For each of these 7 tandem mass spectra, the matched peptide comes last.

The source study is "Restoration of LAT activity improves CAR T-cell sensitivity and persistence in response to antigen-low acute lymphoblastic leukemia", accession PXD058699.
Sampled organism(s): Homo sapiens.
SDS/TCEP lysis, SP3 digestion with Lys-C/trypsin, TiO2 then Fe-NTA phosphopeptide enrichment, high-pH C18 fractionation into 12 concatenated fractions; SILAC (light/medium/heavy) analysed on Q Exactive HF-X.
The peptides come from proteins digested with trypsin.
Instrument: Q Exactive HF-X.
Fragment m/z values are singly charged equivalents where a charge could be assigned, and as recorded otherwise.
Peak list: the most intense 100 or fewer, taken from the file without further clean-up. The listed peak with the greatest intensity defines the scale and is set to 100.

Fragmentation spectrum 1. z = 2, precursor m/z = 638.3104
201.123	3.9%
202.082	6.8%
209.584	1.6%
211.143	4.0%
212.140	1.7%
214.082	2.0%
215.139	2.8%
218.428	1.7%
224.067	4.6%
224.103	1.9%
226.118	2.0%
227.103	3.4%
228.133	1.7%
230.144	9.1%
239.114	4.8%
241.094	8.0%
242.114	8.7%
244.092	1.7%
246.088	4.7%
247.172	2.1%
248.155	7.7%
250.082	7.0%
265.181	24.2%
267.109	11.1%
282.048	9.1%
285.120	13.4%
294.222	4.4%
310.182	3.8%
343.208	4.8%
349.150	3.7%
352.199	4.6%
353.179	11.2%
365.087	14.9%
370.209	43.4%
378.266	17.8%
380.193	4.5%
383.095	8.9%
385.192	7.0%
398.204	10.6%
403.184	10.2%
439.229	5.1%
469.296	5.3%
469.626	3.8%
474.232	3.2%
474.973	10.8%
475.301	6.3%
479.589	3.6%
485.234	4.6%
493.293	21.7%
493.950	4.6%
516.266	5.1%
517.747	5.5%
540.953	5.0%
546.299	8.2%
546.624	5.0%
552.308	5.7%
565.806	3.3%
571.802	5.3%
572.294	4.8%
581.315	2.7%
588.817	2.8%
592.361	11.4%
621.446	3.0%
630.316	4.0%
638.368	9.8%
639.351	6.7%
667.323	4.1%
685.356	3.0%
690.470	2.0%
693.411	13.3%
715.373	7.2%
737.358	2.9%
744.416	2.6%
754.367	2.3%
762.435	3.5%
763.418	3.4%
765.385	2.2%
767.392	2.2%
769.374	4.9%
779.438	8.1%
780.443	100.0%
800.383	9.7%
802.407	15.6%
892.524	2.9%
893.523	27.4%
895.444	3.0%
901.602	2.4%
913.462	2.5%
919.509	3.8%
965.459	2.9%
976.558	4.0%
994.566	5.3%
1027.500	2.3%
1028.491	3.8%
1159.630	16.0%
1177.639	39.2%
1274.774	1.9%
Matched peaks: 201.123 int(IS), 215.139 int(TI), 228.133 int(LN), 247.172 y2-H2O+, 248.155 y2-NH3+, 265.181 y2+, 282.048 b2+, 285.120 b3-H3PO4+, 365.087 b3-H2O+, 378.266 y3+, 383.095 b3+, 398.204 b4-H3PO4+, 403.184 int(STVD), 485.234 b5-H3PO4+, 493.293 y4+, 546.299 y10-NH3++, 592.361 y5+, 685.356 b7-H3PO4+, 693.411 y6+, 762.435 y7-H2O+, 763.418 y7-NH3+, 780.443 y7+, 800.383 b8-H3PO4+, 893.523 y8+, 913.462 b9-H3PO4+, 976.558 y9-H2O+, 994.566 y9+, 1027.500 b10-H3PO4+
Rank 1: S[Phospho]NTISTVDLNK[Label:2H(4)]
Estimated probability: 98%
Modified residues: phosphorylation on S1 and a SILAC label on K11; Formula: C49H83[2H]4N14O23P; Calculated monoisotopic mass: 1274.6057 Da; Protein match: GRB2-associated-binding protein 1 (GAB1, Q13480); Precursor neutral mass: 1274.606 Da

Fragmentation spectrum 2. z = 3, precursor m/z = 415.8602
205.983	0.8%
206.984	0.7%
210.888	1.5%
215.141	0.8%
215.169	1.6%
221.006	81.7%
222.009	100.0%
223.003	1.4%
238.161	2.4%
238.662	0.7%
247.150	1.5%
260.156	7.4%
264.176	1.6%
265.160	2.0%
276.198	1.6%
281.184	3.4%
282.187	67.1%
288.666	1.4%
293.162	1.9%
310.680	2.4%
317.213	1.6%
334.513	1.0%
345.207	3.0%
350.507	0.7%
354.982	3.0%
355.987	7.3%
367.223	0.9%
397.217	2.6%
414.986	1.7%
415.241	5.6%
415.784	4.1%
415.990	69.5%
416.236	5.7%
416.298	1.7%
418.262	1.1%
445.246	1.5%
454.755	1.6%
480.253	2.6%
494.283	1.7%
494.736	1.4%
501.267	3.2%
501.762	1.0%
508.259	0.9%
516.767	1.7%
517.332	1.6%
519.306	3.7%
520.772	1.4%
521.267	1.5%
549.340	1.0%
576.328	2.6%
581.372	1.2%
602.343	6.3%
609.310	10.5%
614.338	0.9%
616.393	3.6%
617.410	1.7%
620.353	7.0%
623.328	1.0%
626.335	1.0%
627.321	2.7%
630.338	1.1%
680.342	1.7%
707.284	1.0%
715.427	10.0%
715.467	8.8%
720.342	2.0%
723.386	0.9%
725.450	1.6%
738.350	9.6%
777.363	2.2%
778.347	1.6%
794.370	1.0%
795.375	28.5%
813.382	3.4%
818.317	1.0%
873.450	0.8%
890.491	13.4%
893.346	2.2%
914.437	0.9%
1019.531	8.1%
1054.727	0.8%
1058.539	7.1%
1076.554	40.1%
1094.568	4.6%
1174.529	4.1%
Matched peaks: 264.176 y2-H2O+, 265.160 y2-NH3+, 282.187 y2+, 397.217 y3+, 480.253 y4-H3PO4+, 494.736 y7++, 627.321 y5-H3PO4+, 707.284 y5-H2O+, 890.491 y7-H3PO4+, 1019.531 y8-H3PO4+, 1076.554 y9-H3PO4+, 1174.529 y9+
Rank 1: AGETR[Label:13C(6)]FT[Phospho]DTR[Label:13C(6)]
Estimated probability: 85%
Other contenders: AGET[Phospho]R[Label:13C(6)]FTDTR[Label:13C(6)] (15%)
Too few site-determining ions to place the modification firmly.
Modified residues: a heavy SILAC label on R5, phosphorylation on T7 and a heavy SILAC label on R10; Formula: C35[13C]12H77N16O21P; Calculated monoisotopic mass: 1244.5589 Da; Protein match: Elongation factor 2 (EEF2, P13639); Precursor neutral mass: 1244.559 Da

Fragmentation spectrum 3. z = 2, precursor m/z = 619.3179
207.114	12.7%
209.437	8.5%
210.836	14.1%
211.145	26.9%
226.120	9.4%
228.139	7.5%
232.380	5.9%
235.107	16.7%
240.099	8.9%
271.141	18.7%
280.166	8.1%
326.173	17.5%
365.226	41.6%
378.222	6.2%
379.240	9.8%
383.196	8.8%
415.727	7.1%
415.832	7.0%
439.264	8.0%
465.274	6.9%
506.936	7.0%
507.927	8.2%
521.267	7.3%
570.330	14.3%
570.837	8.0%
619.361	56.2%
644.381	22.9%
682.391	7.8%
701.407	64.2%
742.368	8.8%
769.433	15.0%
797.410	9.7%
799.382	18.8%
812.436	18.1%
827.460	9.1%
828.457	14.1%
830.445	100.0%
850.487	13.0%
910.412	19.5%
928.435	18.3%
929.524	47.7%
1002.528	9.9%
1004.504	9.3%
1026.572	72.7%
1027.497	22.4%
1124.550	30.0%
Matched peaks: 211.145 b2+, 326.173 int(PVE), 365.226 y3+, 383.196 int(PVEG), 415.727 y8-H3PO4++, 570.330 p-H3PO4++, 570.837 p-H3PO4++ isotope, 644.381 y6-H3PO4+, 701.407 y7-H3PO4+, 742.368 y6+, 799.382 y7+, 830.445 y8-H3PO4+, 910.412 y8-H2O+, 928.435 y8+, 929.524 y9-H3PO4+, 1026.572 y10-H3PO4+, 1027.497 y9+, 1124.550 y10+
Rank 1: IPVEGPLS[Phospho]PSR[Label:13C(6)]
Estimated probability: 99%
Modified residues: phosphorylation on S8 and a heavy SILAC label on R11; Formula: C45[13C]6H87N14O19P; Calculated monoisotopic mass: 1236.6211 Da; Protein match: B-cell CLL/lymphoma 9 protein (BCL9, O00512); Precursor neutral mass: 1236.621 Da

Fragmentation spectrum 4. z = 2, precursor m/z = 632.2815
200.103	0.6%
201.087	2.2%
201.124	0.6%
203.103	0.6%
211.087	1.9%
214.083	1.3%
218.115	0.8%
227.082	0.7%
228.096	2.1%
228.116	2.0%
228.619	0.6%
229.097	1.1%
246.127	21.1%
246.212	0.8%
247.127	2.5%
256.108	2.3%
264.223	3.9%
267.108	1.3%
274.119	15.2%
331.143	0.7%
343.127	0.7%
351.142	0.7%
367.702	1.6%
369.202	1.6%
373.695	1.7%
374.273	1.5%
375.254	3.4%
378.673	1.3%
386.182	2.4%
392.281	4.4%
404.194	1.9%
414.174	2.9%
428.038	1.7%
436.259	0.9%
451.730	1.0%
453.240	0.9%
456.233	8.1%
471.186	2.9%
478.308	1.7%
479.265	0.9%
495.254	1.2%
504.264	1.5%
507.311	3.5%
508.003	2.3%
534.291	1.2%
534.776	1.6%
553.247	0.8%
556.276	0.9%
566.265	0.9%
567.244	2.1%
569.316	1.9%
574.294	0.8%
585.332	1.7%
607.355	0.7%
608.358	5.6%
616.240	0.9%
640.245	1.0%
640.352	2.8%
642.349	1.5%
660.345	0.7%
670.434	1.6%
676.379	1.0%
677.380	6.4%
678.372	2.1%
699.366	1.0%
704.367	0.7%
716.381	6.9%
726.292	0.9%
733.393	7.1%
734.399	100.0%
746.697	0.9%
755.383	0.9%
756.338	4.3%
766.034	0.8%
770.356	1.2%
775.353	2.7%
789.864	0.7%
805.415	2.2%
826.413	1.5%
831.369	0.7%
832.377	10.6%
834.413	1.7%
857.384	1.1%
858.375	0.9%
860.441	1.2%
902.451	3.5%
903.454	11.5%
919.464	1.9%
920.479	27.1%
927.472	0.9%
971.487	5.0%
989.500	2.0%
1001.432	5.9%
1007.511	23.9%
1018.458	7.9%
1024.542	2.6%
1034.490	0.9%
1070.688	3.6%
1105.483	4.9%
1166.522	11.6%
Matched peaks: 218.115 a3+, 228.096 b3-H2O+, 246.127 int(SW-CO), 246.212 y2-H2O+, 256.108 int(SW-H2O), 264.223 y2+, 274.119 int(SW), 331.143 int(SWG), 367.702 y7-H3PO4++, 374.273 y3-H2O+, 375.254 y3-NH3+, 392.281 y3+, 414.174 b4-H2O+, 504.264 y9-H3PO4++, 507.311 y4+, 553.247 y9++, 608.358 y5+, 677.380 y6-H3PO4+, 734.399 y7-H3PO4+, 775.353 y6+, 832.377 y7+, 920.479 y8-H3PO4+, 1001.432 y8-NH3+, 1007.511 y9-H3PO4+, 1018.458 y8+, 1105.483 y9+
Rank 1: SASWGS[Phospho]TDQLK[Label:2H(4)]
Estimated probability: 98%
Modified residues: phosphorylation on S6 and a SILAC label on K11; Formula: C50H75[2H]4N14O22P; Calculated monoisotopic mass: 1262.5482 Da; Protein match: Protein FAM117B (FAM117B, Q6P1L5); Precursor neutral mass: 1262.548 Da

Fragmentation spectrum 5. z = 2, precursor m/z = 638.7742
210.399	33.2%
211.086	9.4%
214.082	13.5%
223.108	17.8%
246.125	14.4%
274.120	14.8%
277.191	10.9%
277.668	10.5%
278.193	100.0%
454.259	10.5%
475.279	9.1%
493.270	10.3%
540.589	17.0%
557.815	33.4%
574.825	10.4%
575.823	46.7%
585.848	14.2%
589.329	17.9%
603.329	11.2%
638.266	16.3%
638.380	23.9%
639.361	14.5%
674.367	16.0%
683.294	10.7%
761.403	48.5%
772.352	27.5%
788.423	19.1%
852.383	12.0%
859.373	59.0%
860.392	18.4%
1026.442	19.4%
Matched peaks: 214.082 b3-H2O+, 246.125 int(SW-CO), 274.120 int(SW), 278.193 y2+, 475.279 y4-H3PO4+, 603.329 y5-H3PO4+, 674.367 y6-H3PO4+, 683.294 y5-H2O+, 761.403 y7-H3PO4+, 772.352 y6+, 859.373 y7+
Rank 1: GSSWSAQNT[Phospho]PR[Label:13C(6)]
Estimated probability: 99%
Modified residues: phosphorylation on T9 and a heavy SILAC label on R11; Formula: C43[13C]6H76N17O21P; Calculated monoisotopic mass: 1275.5341 Da; Protein match: Protein virilizer homolog (VIRMA, Q69YN4); Precursor neutral mass: 1275.534 Da

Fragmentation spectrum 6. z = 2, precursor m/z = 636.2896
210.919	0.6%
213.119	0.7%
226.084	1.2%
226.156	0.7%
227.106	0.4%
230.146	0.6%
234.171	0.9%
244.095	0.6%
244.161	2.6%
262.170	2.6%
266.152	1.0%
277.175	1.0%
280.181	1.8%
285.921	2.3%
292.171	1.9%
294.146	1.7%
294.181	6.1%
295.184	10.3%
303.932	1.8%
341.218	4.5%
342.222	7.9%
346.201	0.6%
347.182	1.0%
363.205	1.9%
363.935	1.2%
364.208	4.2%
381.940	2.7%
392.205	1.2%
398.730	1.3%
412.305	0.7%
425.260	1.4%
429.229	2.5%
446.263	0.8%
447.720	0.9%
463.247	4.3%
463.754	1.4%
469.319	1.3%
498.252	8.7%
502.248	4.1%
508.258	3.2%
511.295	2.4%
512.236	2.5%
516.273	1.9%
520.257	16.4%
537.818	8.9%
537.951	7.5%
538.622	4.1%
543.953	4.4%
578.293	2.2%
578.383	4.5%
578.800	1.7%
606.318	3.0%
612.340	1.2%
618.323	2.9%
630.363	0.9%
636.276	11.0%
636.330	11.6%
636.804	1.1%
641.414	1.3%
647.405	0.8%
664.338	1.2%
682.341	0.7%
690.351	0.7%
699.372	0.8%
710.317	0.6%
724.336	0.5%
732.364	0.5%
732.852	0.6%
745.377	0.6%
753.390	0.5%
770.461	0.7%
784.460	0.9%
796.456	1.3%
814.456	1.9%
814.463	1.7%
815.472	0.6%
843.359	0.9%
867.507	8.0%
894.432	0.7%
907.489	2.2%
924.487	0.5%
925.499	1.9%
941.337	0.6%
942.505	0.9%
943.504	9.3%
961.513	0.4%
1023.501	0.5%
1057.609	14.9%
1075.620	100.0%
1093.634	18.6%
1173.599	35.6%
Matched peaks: 262.170 y2-H2O+, 280.181 y2+, 292.171 b2+, 412.305 y3+, 429.229 b3+, 447.720 b7-H3PO4++, 498.252 b4-H3PO4+, 512.236 b8-H3PO4++, 578.383 y5-H3PO4+, 745.377 y6-H3PO4+, 843.359 y6+, 894.432 b7-H3PO4+
Rank 1: R[Label:13C(6)]EHS[Phospho]PS[Phospho]K[Label:2H(4)]EK[Label:2H(4)]
Estimated probability: 85%
Other contenders: none of these (15%)
Modified residues: a heavy SILAC label on R1, phosphorylation on S4, phosphorylation on S6, a SILAC label on K7 and a SILAC label on K9; Formula: C39[13C]6H70[2H]8N16O22P2; Calculated monoisotopic mass: 1270.5655 Da; Protein match: Pre-mRNA-splicing factor 38B (PRPF38B, Q5VTL8); Precursor neutral mass: 1270.565 Da

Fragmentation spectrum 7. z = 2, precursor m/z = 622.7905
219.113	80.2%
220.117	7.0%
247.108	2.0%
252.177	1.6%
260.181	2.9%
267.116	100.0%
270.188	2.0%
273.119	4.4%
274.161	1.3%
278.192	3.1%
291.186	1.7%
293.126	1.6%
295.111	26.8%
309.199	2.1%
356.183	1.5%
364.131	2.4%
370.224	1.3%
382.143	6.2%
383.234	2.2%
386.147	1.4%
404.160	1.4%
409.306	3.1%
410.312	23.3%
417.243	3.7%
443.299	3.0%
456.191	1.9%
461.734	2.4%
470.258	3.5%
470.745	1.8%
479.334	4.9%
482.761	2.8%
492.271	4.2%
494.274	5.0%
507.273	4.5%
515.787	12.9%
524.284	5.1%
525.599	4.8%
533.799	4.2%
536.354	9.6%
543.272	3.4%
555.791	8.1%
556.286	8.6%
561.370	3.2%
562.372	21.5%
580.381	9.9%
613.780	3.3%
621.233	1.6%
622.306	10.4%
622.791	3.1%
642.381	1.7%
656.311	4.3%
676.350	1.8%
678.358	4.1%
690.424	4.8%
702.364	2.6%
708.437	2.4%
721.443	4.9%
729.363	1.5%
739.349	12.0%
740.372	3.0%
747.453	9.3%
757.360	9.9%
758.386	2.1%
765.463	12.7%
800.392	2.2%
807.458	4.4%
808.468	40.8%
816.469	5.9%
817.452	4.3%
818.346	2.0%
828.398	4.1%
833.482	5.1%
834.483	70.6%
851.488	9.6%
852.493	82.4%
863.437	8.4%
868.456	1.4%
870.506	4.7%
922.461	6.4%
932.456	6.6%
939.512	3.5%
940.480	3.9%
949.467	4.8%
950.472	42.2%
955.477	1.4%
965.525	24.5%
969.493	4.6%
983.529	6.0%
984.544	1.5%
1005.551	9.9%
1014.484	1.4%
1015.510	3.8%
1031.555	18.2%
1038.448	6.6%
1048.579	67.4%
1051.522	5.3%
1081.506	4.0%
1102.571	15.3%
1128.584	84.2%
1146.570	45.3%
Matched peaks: 267.116 a2+, 273.119 int(SGQ), 295.111 b2+, 364.131 b3-H2O+, 382.143 b3+, 383.234 y7-H3PO4++, 404.160 int(MSGQ), 410.312 y3+, 479.334 y4-H3PO4+, 492.271 y9-H3PO4++, 580.381 y5-H3PO4+, 613.780 p-H2O++, 622.791 p++, 678.358 y5+, 708.437 y6-H3PO4+, 765.463 y7-H3PO4+, 852.493 y8-H3PO4+, 863.437 y7+, 932.456 y8-H2O+, 950.472 y8+, 983.529 y9-H3PO4+, 1081.506 y9+
Rank 1: YMSGQTS[Phospho]PR[Label:13C(6)]K[Label:2H(4)]
Estimated probability: 95%
Modified residues: phosphorylation on S7, a heavy SILAC label on R9 and a SILAC label on K10; Formula: C42[13C]6H76[2H]4N15O19PS; Calculated monoisotopic mass: 1243.5666 Da; Protein match: Rab5 GDP/GTP exchange factor (RABGEF1, Q9UJ41); Precursor neutral mass: 1243.566 Da